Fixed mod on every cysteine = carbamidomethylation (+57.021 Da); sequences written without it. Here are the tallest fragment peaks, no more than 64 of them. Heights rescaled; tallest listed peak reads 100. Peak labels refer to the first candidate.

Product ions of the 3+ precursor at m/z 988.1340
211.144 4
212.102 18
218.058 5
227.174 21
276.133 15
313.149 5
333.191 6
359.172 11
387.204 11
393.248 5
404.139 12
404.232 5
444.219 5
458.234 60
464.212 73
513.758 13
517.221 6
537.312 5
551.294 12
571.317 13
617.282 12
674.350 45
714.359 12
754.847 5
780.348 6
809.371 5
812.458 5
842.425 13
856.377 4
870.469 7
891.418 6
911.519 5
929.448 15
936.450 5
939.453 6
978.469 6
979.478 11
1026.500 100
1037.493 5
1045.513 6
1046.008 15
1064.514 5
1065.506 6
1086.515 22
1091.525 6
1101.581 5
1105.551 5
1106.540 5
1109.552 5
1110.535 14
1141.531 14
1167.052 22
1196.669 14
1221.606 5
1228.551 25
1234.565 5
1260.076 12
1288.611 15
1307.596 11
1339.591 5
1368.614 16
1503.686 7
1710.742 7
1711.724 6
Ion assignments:
- 333.19: y2
- 404.23: y3
- 551.29: y4
- 714.36: y5
- 842.43: y7
- 929.45: y8
- 1026.50: y9
- 513.76: y9 2+
- 1141.53: y10
- 1228.55: y11
- 1503.69: y13
- 1045.51: y18 2+
- 1167.05: y20 2+
- 1260.08: y21 2+
- 1288.61: y22 2+
- 1368.61: y23 2+
- 227.17: b2
- 387.20: b3
- 444.22: b4
- 1086.52: b9
- 1339.59: y12-NH3
- 856.38: b7-NH3
- 218.06: internal CG
- 276.13: internal FQ
- 313.15: internal PSGA
- 404.14: internal CGW
- 517.22: internal ICGW
- 1046.01: y18 2+ isotope
Likeliest peptide: LICGWNEGRPYLFQSDPSGAYFAWK
Confidence in the match: high
PTMs: only the fixed ones
Chemical formula: C139H192N34O37S
Calculated mass: 2961.3908 Da
Error: -3.6 ppm
Intensity explained: 50%
Cleavages seen: 16 of 24
From protein: Proteasome subunit alpha type-2 (PSMA2, P25787)
Precursor neutral mass: 2961.380 Da

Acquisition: The origin of the sample is Homo sapiens. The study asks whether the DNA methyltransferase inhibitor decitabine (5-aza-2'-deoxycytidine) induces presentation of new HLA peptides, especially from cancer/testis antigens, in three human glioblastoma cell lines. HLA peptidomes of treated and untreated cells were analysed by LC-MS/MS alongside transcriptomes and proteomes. Experimental condition: material: glioblastoma cell line cells. Fragmented by HCD.